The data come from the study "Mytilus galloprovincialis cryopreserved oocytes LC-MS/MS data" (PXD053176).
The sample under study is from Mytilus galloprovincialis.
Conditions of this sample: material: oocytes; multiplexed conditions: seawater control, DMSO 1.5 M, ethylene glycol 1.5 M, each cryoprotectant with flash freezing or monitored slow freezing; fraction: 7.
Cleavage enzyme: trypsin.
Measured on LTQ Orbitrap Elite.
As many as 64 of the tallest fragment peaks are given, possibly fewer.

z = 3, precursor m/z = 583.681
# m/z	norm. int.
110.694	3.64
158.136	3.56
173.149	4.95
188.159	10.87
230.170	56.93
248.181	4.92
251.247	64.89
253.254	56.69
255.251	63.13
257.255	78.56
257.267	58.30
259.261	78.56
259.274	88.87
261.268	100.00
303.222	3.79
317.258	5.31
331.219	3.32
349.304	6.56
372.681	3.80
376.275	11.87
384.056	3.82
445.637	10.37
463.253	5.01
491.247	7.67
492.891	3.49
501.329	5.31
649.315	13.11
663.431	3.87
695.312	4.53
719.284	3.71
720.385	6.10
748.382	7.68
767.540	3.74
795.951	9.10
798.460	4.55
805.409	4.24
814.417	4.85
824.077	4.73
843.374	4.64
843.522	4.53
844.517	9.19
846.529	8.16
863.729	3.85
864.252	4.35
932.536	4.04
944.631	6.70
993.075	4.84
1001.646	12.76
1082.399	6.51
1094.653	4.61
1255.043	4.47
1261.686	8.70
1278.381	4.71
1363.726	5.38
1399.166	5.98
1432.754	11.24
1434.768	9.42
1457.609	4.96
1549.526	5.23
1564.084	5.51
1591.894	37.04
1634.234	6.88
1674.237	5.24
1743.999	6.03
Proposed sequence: (+229.16)-TC(+57.02)TGVGPNK(+229.16)K(+229.16), good
Mods: a TMT 6/10/11-plex tag on the N-terminus, carbamidomethylation on C2, a TMT 6/10/11-plex tag on K9 and a TMT 6/10/11-plex tag on K10 | Formula: C67[13C]12H136N17[15N]3O21S | Share of listed intensity explained: 14% | Source protein: Double-stranded RNA-binding protein Staufen (MGAL_10B023572, A0A8B6F9X6) | Precursor neutral mass: 1748.021 Da | Stretches of unproven order: T3-G4, P7-K9
Fragment ions:
230.17 tag ion
649.32 b4+
1001.65 y5+
376.28 y1+
748.38 b5+
491.25 b2+
944.63 y4+
720.39 a5+
501.33 y5++
463.25 a2+
805.41 b6+
303.22 a1+
331.22 b1+